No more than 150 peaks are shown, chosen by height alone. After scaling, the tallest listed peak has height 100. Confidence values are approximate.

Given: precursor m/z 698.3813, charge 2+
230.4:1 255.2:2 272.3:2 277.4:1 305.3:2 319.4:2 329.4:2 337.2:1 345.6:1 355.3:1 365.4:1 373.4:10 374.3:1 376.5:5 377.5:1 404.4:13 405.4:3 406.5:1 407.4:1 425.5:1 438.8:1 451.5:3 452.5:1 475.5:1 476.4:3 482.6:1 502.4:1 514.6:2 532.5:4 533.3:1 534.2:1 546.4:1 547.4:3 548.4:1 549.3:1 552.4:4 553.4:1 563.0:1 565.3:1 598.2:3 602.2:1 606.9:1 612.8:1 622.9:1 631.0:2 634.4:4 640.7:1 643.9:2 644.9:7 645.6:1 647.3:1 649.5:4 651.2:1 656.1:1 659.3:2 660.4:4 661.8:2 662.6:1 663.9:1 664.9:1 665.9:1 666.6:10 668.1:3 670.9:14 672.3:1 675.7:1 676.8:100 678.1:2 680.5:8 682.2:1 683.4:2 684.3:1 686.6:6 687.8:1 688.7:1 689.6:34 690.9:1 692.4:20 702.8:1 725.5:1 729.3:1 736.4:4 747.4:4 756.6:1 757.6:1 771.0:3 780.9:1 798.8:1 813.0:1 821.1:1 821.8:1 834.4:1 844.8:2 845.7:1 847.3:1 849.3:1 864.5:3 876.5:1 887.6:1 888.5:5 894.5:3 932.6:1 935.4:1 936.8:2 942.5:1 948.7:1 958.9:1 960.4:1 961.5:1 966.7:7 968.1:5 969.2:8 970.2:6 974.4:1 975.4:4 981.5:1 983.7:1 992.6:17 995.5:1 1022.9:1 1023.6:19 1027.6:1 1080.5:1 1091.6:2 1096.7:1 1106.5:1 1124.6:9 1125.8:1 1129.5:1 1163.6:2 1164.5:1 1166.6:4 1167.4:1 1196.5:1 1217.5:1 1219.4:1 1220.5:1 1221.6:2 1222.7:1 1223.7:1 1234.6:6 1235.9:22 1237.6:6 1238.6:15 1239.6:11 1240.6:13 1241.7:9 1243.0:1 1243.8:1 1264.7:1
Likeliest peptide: [+304.2071]-VQQSFETPR
Confidence: near certain
Modifications: a TMTpro tag on the N-terminus; Elemental formula: C55[13C]7H99N15[15N]2O19; Calculated monoisotopic mass: 1394.7479 Da; Matched intensity: 24%; Bonds covered: 7 of 8; Source protein: Caspase-4 (CASP4, P49662); Residues: 346-354; Measured neutral mass: 1394.748 Da; Stretches of unproven order: P8-R9
Fragment ions: 272.3 -> y2, 373.4 -> y3, 374.3 -> y3 iso1, 376.5 -> a1, 404.4 -> b1, 405.4 -> b1 iso1, 532.5 -> b2, 533.3 -> b2 iso1, 649.5 -> y5, 660.4 -> b3, 689.6 -> prec-H2O^2, 864.5 -> y7, 894.5 -> b5, 992.6 -> y8, 1023.6 -> b6, 1124.6 -> b7, 1125.8 -> b7 iso1

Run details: The biological source of the sample is Homo sapiens. Experimental condition: material: cultured cells; health: pancreatic ductal adenocarcinoma (KRAS mutant); extract: total peptides (global proteome); multiplexed conditions: SCH772984 1 uM vs vehicle (DMSO), 1 h and 24 h; fraction: 16. Protease used: trypsin. The measurements used Orbitrap Fusion Lumos as the mass spectrometer and CID for fragmentation. Low-resolution MS/MS; allow 0.5 m/z on fragment masses.